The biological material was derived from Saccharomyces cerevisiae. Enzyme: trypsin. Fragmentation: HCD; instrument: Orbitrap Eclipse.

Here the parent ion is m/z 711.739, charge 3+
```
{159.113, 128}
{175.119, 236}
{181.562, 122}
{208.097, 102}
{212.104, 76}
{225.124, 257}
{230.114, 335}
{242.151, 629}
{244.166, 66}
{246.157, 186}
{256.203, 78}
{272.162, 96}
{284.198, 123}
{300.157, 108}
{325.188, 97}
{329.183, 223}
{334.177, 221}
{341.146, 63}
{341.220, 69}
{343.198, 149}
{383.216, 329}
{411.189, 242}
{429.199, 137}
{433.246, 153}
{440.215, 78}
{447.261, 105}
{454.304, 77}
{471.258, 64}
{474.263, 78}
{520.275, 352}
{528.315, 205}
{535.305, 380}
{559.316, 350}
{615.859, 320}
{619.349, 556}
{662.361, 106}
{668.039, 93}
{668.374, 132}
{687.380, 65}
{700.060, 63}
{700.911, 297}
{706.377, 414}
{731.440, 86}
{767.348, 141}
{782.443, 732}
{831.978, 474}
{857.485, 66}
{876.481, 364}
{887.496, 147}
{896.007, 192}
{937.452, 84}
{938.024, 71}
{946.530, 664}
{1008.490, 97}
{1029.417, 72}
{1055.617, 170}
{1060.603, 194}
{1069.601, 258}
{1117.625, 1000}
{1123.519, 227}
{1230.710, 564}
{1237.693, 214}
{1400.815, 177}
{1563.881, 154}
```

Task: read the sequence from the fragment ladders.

The precursor sits at m/z 711.739 with charge 3+, so the neutral mass is 2132.195 Da.

The y-ion series, read from the C-terminus, with a start of 19.018 (water plus a proton):
y1 175.119: +156.101 = R
y2 246.157: +71.038 = A
y3 383.216: +137.059 = H
y4 520.275: +137.059 = H
y5 619.349: +99.074 = V
y6 706.377: +87.028 = S
y? 876.481: +170.104 = possibly A + V, or G + L/I
y? 1060.603: +184.122 = possibly A + L/I
y? 1117.625: +57.022 = G
y? 1230.710: +113.085 = L/I
y? 1400.815: +170.105 = possibly A + V, or G + L/I
y? 1563.881: +163.066 = Y
What is left from the last y ion to MH+: 569.32 = a gap that this step does not resolve

The b ladder begins at 1.007 (a proton) and is read from the N-terminus:
b2 242.151: +241.144 = possibly L/I + Q
b3 343.198: +101.047 = T
b4 471.258: +128.060 = Q

Joining the ladders at b 471.258 and y 1563.881: 99.07 = V

Reading, N- to C-terminus: [gap 241.144]TQVY[gap 170.105]LG[gap 184.122][gap 170.104]SVHHAR (unresolved stretches are given as masses). Mass does not tell L from I, so L stands for either.

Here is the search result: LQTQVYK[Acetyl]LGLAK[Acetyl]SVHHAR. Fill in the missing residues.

Gap 241.144 -> LQ (241.143)
Gap 170.105 -> K[Acetyl] (170.106)
Gap 184.122 -> LA (184.121)
Gap 170.104 -> K[Acetyl] (170.106)
The whole peptide comes to 2132.185 Da, against 2132.195 measured.

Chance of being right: 0.90
Explained peaks:
y(1) 175.119
internal QT-H2O 212.104
b(2)-NH3 225.124
internal QT 230.114
b(2) 242.151
y(2) 246.157
internal K[Acetyl]L-CO 256.203
internal K[Acetyl]L 284.198
b(3)-H2O 325.188
internal TQV 329.183
internal YK[Acetyl] 334.177
internal K[Acetyl]LG 341.220
b(3) 343.198
y(3) 383.216
internal VYK[Acetyl] 433.246
internal YK[Acetyl]L 447.261
internal K[Acetyl]LGL 454.304
b(4) 471.258
y(8)++ 474.263
y(4) 520.275
y(10)++ 559.316
y(11)++ 615.859
y(5) 619.349
y(12)++ 700.911
y(6) 706.377
y(13)++ 782.443
y(14)++ 831.978
y(7) 876.481
y(15)-NH3++ 887.496
y(15)++ 896.007
y(16)-NH3++ 938.024
y(16)++ 946.530
y(9) 1060.603
y(10) 1117.625
y(11) 1230.710
y(12) 1400.815
y(13) 1563.881